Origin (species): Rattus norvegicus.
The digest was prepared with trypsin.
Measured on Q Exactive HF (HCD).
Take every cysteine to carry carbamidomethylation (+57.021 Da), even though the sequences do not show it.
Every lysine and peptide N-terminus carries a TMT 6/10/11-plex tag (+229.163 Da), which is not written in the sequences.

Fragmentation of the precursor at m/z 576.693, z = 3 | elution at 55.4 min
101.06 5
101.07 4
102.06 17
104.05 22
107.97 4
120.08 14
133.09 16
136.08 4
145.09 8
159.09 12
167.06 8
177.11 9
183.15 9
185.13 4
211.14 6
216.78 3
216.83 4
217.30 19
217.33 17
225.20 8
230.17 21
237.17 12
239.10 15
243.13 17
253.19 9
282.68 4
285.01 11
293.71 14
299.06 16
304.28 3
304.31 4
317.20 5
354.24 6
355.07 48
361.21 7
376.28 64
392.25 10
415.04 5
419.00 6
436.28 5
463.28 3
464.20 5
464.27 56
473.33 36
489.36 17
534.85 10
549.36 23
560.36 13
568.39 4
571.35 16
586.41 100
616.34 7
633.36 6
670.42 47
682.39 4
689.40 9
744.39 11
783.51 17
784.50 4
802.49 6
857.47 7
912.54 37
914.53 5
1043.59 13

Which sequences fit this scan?
MPIVLEMVPLK
Estimated probability: 0.99

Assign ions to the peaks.
102.06: imm. E | 104.05: imm. M | 183.15: internal PI-CO | 211.14: internal PI | 230.17: tag ion | 243.13: internal LE | 293.71: y3++ | 361.21: b1 | 376.28: y1 | 489.36: y2 | 571.35: b3 | 586.41: y3 | 670.42: b4 | 912.54: b6 | 1043.59: b7

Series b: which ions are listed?
b1, b3, b4, b6 and b7.